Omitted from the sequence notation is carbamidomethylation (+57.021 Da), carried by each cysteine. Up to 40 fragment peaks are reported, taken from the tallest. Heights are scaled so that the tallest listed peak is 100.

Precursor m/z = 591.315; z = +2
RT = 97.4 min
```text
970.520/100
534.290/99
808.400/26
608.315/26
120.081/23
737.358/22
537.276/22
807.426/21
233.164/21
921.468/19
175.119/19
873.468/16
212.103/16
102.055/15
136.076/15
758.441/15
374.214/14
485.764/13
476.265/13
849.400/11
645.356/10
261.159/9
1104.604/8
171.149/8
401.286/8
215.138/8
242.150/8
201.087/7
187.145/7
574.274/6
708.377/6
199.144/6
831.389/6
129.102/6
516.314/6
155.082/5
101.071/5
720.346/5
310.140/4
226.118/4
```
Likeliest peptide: GGPPDLEDIIR
Est. probability: 0.90
Formula: C51H84N14O18 | Calculated mass: 1180.6088 Da | Share of listed intensity explained: 50% | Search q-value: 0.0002
Peak assignments:
```text
970.520/100 y8+
534.290/99 y9++
808.400/26 ?
608.315/26 ?
120.081/23 ?
737.358/22 ?
537.276/22 ?
807.426/21 ?
233.164/21 ?
921.468/19 ?
175.119/19 y1+
873.468/16 y7+
212.103/16 b3+
102.055/15 immonium E
136.076/15 ?
758.441/15 y6+
374.214/14 ?
485.764/13 y8++
476.265/13 ?
849.400/11 ?
645.356/10 y5+
261.159/9 ?
1104.604/8 ?
171.149/8 ?
401.286/8 y3+
215.138/8 ?
242.150/8 ?
201.087/7 ?
187.145/7 ?
574.274/6 ?
708.377/6 ?
199.144/6 ?
831.389/6 ?
129.102/6 ?
516.314/6 y4+
155.082/5 int GP
101.071/5 ?
720.346/5 ?
310.140/4 int PPD
226.118/4 ?
```
Likely interfering peptide: LTFETQELAEAYAQR/3 at m/z 590.63, with b2+ at 215.138, y3+ at 374.214, y4+ at 537.276, y5+ at 608.315, y6+ at 737.358, y7+ at 808.400, b7+ at 849.400

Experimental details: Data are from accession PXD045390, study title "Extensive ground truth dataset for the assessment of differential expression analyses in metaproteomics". The digest was prepared with trypsin. MS2 spectra: HCD, acquired on Orbitrap Exploris 480.